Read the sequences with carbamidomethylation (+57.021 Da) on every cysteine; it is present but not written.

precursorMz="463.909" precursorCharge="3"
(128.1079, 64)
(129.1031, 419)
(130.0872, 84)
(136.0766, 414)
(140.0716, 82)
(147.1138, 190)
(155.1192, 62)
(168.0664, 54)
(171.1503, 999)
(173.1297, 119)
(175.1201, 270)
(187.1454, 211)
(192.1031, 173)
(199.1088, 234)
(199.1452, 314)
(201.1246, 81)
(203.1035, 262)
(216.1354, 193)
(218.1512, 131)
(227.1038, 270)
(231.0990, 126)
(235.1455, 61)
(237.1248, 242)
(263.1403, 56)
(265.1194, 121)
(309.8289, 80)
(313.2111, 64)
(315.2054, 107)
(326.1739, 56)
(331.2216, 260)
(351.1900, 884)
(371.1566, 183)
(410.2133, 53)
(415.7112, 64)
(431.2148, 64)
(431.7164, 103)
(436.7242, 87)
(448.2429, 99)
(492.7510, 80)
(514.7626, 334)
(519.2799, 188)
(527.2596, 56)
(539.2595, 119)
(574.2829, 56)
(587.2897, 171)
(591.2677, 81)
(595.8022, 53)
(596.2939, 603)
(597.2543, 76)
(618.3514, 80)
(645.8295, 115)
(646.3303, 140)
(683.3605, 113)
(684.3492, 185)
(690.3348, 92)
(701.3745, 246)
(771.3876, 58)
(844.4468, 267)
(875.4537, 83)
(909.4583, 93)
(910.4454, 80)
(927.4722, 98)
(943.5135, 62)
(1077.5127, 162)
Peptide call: VVYTPEPGTDRR
Certainty: 99%
Alternatives: none in contention
PTMs: none
Theoretical neutral mass: 1388.7048 Da
Explained intensity: 61%
Backbone bonds with an ion: 8 of 11
Protein match: Enhancer of mRNA-decapping protein 4 isoform X1 (LOC113501101, A0A7E5WB31)
Location: 101-112
Organism: Trichoplusia ni
Neutral mass: 1388.705 Da
Labelled peaks:
immonium Y	136.0766
a2	171.1503
y1	175.1201
int TP	199.1088
b2	199.1452
int PE	227.1038
int VY-CO	235.1455
int YT-CO	237.1248
int VY	263.1403
int YT	265.1194
y2-H2O	313.2111
y2	331.2216
y6²⁺	351.1900
int PGTD	371.1566
y7²⁺	415.7112
y9²⁺	514.7626
int PGTDR	527.2596
y5-NH3	587.2897
y10²⁺	596.2939
int PEPGTD	597.2543
y11²⁺	645.8295
y11²⁺+i	646.3303
y6-H2O	683.3605
y6-NH3	684.3492
y6	701.3745
y8-H2O	909.4583
y8-NH3	910.4454
y8	927.4722

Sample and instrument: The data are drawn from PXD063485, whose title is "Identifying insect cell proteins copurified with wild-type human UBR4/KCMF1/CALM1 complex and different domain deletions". The sample comes from Trichoplusia ni. Experimental condition: strain: High Five cells; material: purified recombinant human UBR4/KCMF1/CALM1 complex with copurified insect proteins; extract: HisTrap affinity and size-exclusion purification. The protease here was trypsin. Spectra from Orbitrap Exploris 480, fragmentation method HCD.